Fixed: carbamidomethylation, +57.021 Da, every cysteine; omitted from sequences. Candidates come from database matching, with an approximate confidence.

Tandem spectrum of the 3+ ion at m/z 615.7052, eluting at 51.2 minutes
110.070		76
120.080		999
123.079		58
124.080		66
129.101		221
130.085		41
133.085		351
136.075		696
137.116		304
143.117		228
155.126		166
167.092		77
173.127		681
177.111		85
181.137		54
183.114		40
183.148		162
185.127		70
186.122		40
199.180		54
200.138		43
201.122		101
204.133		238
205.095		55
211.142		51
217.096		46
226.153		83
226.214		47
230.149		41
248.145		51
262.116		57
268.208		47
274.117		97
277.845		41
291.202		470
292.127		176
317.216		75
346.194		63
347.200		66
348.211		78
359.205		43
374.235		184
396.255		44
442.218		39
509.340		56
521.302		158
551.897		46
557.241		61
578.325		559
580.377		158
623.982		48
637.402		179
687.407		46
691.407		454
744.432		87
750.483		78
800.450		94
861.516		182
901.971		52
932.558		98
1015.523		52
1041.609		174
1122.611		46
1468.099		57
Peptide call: FGSLPKVALAGLLGFGLGK - 99%
Modified residues: none | Protein: OCIA domain-containing protein 2 (OCIAD2, Q56VL3) | Location: 81-99 | Species: Homo sapiens | Residues the ladder does not order: F1-G2, L4-A8, G18-K19
What each peak is:
110.070		76 "none"
120.080		999 "imm. F"
123.079		58 "none"
124.080		66 "none"
129.101		221 "y1-H2O"
130.085		41 "y1-NH3"
133.085		351 "none"
136.075		696 "none"
137.116		304 "none"
143.117		228 "none"
155.126		166 "none"
167.092		77 "none"
173.127		681 "none"
177.111		85 "none"
181.137		54 "none"
183.114		40 "none"
183.148		162 "none"
185.127		70 "none"
186.122		40 "y2-H2O"
199.180		54 "none"
200.138		43 "none"
201.122		101 "none"
204.133		238 "y2"
205.095		55 "b2"
211.142		51 "none"
217.096		46 "none"
226.153		83 "none"
226.214		47 "none"
230.149		41 "none"
248.145		51 "none"
262.116		57 "GFG internal"
268.208		47 "none"
274.117		97 "b3-H2O"
277.845		41 "none"
291.202		470 "none"
292.127		176 "b3"
317.216		75 "y3"
346.194		63 "none"
347.200		66 "none"
348.211		78 "none"
359.205		43 "none"
374.235		184 "y4"
396.255		44 "PKVA internal"
442.218		39 "none"
509.340		56 "PKVAL internal"
521.302		158 "y5"
551.897		46 "none"
557.241		61 "none"
578.325		559 "y6"
580.377		158 "PKVALA internal"
623.982		48 "none"
637.402		179 "none"
687.407		46 "none"
691.407		454 "y7"
744.432		87 "none"
750.483		78 "none"
800.450		94 "b8"
861.516		182 "y9"
901.971		52 "none"
932.558		98 "y10"
1015.523		52 "none"
1041.609		174 "b11"
1122.611		46 "none"
1468.099		57 "none"

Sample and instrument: Source organism: Homo sapiens. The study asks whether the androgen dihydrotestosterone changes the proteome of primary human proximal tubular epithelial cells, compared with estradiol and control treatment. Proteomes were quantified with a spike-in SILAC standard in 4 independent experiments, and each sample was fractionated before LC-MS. Conditions of this sample: material: primary proximal tubular epithelial cells; method: SILAC spike-in (heavy reference), Q Exactive. MS/MS fragmentation: HCD.